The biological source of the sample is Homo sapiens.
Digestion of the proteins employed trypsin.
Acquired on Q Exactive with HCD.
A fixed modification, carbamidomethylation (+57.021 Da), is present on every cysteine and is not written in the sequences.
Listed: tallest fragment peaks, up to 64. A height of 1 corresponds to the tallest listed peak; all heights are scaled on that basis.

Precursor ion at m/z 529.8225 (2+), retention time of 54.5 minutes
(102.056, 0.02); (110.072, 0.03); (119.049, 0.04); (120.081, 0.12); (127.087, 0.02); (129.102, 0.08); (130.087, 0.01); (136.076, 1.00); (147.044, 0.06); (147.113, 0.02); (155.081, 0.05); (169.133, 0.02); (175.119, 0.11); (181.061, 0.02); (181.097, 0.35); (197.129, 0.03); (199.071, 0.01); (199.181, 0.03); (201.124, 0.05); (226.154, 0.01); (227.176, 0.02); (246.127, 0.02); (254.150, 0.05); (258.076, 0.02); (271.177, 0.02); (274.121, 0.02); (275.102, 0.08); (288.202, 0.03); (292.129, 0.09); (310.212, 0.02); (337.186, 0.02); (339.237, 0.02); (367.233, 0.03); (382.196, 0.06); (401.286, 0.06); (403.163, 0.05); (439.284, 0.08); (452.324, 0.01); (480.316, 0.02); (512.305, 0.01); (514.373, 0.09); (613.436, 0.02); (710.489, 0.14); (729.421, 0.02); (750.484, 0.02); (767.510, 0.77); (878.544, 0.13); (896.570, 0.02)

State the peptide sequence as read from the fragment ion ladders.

Given a precursor m/z of 529.8225 and a charge of 2+, the neutral mass equals 1057.630 Da.

y ladder, starting at 19.018 for water plus a proton, read from the C-terminus:
y1 175.119: +156.101 = R
y2 288.202: +113.083 = L/I
y3 401.286: +113.084 = L/I
y4 514.373: +113.087 = L/I
y5 613.436: +99.063 = V
y6 710.489: +97.053 = P
y7 767.510: +57.021 = G
The gap from the last y ion to the whole peptide (MH+) is 291.13, which corresponds to a gap that could be Q + Y

Reading, N- to C-terminus: [291.13]GPVLLLR (unresolved stretches are given as masses). L stands for leucine or isoleucine, which have the same mass.

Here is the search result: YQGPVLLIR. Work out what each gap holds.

YQ accounts for the 291.13 gap (calc. 291.122).
Calculated mass 1057.628 Da; observed 1057.630 Da.

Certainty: firm, 99%
Explained peaks: [(127.087, "int GP-CO"), (136.076, "immonium Y"), (155.081, "int GP"), (169.133, "int PV-CO"), (175.119, "y1"), (197.129, "int PV"), (199.181, "int LL-CO"), (227.176, "int LL"), (254.150, "int GPV"), (271.177, "y2-NH3"), (274.121, "b2-H2O"), (275.102, "b2-NH3"), (288.202, "y2"), (292.129, "b2"), (310.212, "int PVL"), (367.233, "int GPVL"), (401.286, "y3"), (514.373, "y4"), (613.436, "y5"), (710.489, "y6"), (750.484, "y7-NH3"), (767.510, "y7"), (878.544, "y8-NH3")]